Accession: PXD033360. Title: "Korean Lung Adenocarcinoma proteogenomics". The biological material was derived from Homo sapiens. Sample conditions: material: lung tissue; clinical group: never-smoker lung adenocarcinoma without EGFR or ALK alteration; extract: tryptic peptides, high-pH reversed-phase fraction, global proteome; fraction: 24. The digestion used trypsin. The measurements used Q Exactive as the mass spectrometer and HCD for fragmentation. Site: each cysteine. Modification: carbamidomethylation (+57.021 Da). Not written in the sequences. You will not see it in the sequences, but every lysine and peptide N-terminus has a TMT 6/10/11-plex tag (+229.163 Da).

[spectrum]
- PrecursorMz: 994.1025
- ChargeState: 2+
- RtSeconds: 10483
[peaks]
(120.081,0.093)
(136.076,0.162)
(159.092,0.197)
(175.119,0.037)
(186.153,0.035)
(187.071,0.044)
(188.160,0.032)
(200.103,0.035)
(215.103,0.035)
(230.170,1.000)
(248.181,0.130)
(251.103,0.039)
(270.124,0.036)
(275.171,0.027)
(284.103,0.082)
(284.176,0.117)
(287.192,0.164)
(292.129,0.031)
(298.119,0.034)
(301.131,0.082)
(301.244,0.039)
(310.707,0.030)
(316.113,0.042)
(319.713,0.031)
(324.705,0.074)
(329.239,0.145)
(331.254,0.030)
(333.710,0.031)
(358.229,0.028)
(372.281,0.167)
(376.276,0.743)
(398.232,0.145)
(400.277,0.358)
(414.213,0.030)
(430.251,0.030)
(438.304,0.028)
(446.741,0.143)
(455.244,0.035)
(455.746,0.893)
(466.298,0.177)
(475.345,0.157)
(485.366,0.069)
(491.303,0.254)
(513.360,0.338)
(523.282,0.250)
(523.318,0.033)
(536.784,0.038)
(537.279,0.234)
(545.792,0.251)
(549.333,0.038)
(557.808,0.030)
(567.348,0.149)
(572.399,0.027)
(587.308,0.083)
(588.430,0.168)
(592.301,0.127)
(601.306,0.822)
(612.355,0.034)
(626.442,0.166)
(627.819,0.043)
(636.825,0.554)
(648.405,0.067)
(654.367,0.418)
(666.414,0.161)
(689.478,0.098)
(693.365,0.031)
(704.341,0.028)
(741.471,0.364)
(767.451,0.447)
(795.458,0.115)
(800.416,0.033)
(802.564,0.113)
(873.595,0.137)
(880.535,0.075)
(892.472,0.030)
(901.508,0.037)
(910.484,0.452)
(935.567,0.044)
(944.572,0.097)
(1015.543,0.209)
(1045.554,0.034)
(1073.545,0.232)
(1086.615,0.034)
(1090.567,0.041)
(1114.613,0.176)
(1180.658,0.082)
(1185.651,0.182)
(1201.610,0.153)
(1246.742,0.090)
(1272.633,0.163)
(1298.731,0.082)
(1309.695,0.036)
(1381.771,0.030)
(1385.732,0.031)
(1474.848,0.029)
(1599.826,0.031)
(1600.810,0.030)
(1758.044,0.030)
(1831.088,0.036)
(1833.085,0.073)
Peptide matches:
#1 GLLLDCNVALTLKV (almost certain, 99%)
PTMs: only the fixed ones; Chemical formula: C84[13C]8H161N19[15N]2O24S; Share of listed intensity explained: 30%; Bond coverage: 13 of 13; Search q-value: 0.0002; From protein: ELMO domain-containing protein 2 (ELMOD2, Q8IZ81); Residues: 280-293; Taxon: Homo sapiens; Order not shown by the fragments: none
Fragment annotation: 475.345 -> y2, 588.430 -> y3, 689.478 -> y4, 802.564 -> y5, 873.595 -> y6, 1246.742 -> y9, 1474.848 -> y11, 287.192 -> b1, 400.277 -> b2, 513.360 -> b3, 626.442 -> b4, 741.471 -> b5, 901.508 -> b6, 1015.543 -> b7, 1114.613 -> b8, 1185.651 -> b9, 1298.731 -> b10, 935.567 -> b13++, 1381.771 -> b11-H2O, 372.281 -> a2, 485.366 -> a3, 1086.615 -> a8, 572.399 -> int(TLK), 230.170 -> whole tag